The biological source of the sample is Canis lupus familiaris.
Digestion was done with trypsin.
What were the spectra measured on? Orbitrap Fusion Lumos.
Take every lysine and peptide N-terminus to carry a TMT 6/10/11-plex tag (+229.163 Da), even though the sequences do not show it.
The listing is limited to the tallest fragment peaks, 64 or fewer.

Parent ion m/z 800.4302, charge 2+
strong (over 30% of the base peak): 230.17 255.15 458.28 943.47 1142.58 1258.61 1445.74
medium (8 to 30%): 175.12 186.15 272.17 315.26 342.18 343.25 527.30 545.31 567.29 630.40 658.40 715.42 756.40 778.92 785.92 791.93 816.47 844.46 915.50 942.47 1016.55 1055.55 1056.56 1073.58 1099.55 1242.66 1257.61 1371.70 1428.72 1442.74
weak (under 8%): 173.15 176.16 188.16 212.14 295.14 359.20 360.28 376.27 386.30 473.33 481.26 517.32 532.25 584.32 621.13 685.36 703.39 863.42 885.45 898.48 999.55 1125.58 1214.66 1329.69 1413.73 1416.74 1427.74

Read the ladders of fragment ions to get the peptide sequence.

At charge 2+, a precursor m/z of 800.4302 gives a neutral mass of 1598.846 Da.

Here is the y series, read from the C-terminus and starting from water plus a proton (19.018):
y1 175.12: +156.10 = R
y2 272.17: +97.05 = P
y3 359.20: +87.03 = S
y5 527.30: +168.10 = a gap (could be A + P, in either order)
y6 584.32: +57.02 = G
y7 685.36: +101.04 = T
y8 756.40: +71.04 = A
y9 885.45: +129.05 = E
y10 942.47: +57.02 = G
y11 1055.55: +113.08 = L/I
y12 1142.58: +87.03 = S
y13 1257.61: +115.03 = D
Going from the last y ion to the whole peptide (MH+): 342.24 = L/I with the terminal +229.16

b series, N-terminal end first, starting from the mass of a proton (1.007):
b1 343.25: +342.24 = L/I with the terminal +229.16
b2 458.28: +115.03 = D
b3 545.31: +87.03 = S
b4 658.40: +113.09 = L/I
b5 715.42: +57.02 = G
b6 844.46: +129.04 = E
b7 915.50: +71.04 = A
b8 1016.55: +101.05 = T
b9 1073.58: +57.03 = G

The steps fix LDSLGEATG(168.10 Da)SPR, where a mass stands for residues that they leave open. Leu and Ile weigh the same, so both are written L.

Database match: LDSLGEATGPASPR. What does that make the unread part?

The gap of 168.10 is PA, calculated 168.090.
The whole peptide comes to 1598.847 Da, against 1598.846 measured.

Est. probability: 0.99
Marked peaks: 175.12: y1, 230.17: tag ion, 255.15: y2-NH3, 272.17: y2, 315.26: a1, 342.18: y3-NH3, 343.25: b1, 359.20: y3, 458.28: b2, 517.32: a3, 527.30: y5, 545.31: b3, 567.29: y6-NH3, 584.32: y6, 630.40: a4, 658.40: b4, 685.36: y7, 715.42: b5, 756.40: y8, 816.47: a6, 844.46: b6, 885.45: y9, 915.50: b7, 942.47: y10, 1016.55: b8, 1055.55: y11, 1073.58: b9, 1142.58: y12, 1257.61: y13